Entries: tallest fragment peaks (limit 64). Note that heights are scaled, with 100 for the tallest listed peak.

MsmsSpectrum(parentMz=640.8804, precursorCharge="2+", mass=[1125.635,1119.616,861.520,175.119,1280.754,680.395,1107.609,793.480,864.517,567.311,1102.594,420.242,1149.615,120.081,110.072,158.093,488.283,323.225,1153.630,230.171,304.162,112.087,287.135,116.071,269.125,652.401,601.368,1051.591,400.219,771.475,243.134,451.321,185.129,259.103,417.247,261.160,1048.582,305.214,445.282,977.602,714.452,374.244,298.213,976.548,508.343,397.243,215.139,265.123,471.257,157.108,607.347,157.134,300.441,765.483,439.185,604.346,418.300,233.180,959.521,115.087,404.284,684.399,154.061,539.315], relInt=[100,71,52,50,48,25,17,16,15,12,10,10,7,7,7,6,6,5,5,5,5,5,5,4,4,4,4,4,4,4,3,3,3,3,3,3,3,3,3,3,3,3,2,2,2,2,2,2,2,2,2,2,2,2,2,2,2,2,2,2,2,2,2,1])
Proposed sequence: (tmtpro)-DFILAIER
Chance of being right: 85%
Lower-ranked matches: (tmtpro)-DFLLALER, 15%
These differ only by I and L, which have the same mass.
Formula: C53[13C]7H98N12[15N]2O16 | Monoisotopic mass: 1279.7461 Da | Mass error: +0.1 ppm | Explained intensity: 51% | Precursor neutral mass: 1279.746 Da | Stretches of unproven order: none
Labelled peaks for the leading candidate: 112.087 (imm(R-NH3)) | 120.081 (imm(F)) | 157.108 (y1-H2O) | 158.093 (y1-NH3) | 175.119 (y1) | 287.135 (y2-NH3) | 298.213 (int. ILA) | 304.162 (y2) | 305.214 (cleaved tag) | 374.244 (int. FIL) | 400.219 (y3-NH3) | 417.247 (y3) | 420.242 (b1) | 445.282 (int. FILA) | 471.257 (y4-NH3) | 488.283 (y4) | 539.315 (a2) | 567.311 (b2) | 601.368 (y5) | 652.401 (a3) | 680.395 (b3) | 714.452 (y6) | 765.483 (a4) | 793.480 (b4) | 861.520 (y7) | 864.517 (b5) | 977.602 (b6) | 1280.754 (p)

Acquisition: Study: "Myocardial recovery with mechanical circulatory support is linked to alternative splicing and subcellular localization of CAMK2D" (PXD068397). Taxon: Homo sapiens. Digestion protease: trypsin. Instrument | Q Exactive HF-X. Fragment m/z values are singly charged equivalents where a charge could be assigned, and as recorded otherwise.